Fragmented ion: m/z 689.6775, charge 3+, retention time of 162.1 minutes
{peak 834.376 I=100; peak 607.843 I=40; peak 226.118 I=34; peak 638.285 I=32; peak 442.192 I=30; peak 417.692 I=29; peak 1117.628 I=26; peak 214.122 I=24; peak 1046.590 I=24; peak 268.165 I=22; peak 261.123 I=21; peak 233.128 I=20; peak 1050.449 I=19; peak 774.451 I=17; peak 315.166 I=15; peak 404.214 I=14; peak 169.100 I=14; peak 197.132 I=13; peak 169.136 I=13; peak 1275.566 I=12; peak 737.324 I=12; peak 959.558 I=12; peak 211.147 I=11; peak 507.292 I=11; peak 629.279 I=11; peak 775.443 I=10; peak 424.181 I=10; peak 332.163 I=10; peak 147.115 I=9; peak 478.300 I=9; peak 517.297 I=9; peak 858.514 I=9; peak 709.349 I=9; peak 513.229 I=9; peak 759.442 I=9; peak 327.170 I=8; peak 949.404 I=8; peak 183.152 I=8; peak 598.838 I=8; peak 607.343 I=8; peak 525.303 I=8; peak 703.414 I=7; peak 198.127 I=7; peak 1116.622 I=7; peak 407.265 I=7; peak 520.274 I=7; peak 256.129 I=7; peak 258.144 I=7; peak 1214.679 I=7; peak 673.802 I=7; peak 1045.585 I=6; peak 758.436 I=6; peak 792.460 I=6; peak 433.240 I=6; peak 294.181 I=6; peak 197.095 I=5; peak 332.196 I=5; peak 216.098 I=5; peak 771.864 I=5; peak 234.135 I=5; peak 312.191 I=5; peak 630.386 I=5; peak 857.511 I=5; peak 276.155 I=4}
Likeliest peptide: VNTPLPVAPQTDPGC(cam)STGQK, 0.99
Modifications: carbamidomethylation on C15 | Theoretical neutral mass: 2066.0103 Da | Error: +0.2 ppm | Share of listed intensity explained: 57% | Cleavages seen: 13 of 19 | From protein: MAM domain-containing protein (TRIADDRAFT_59475, B3S5U1) | Position in protein: 1837-1856 | Neutral mass: 2066.011 Da | Residues whose order the peaks leave open: V1-N2, P4-L5, P6-V7, P9-Q10, G14-C15, G18-Q19
Identified fragments:
147.115 → y1
214.122 → b2
216.098 → int(NT)
226.118 → int(PQ)
258.144 → y2-NH3
268.165 → int(PVA)
294.181 → int(TPL-H2O)
312.191 → int(TPL)
315.166 → b3
332.196 → y3
407.265 → int(PLPV)
417.692 → y8^2
433.240 → y4
442.192 → int(PQTD)
478.300 → int(PLPVA)
507.292 → b5-H2O
520.274 → y5
525.303 → b5
629.279 → y12-H2O^2
638.285 → y12^2
673.802 → y13^2
703.414 → b7-H2O
737.324 → y7
771.864 → y15^2
774.451 → b8-H2O
775.443 → b8-NH3
792.460 → b8
834.376 → y8
949.404 → y9
1050.449 → y10
1275.566 → y12
Likely also present: YPASTVQILGAEK/2 at m/z 688.87, with b2 261.123, y2 276.155, b3 332.163, y4 404.214, y5 517.297, y6 630.386, y7 758.436, y8 857.511, y10 1045.585, y11 1116.622

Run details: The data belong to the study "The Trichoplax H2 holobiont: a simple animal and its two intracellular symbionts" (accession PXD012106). Source organism: Trichoplax sp. H2. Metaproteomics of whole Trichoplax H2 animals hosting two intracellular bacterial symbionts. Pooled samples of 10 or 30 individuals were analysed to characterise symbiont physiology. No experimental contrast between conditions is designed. Sample conditions: material: whole animals. enzyme=trypsin. Instrument and fragmentation method: Q Exactive, HCD.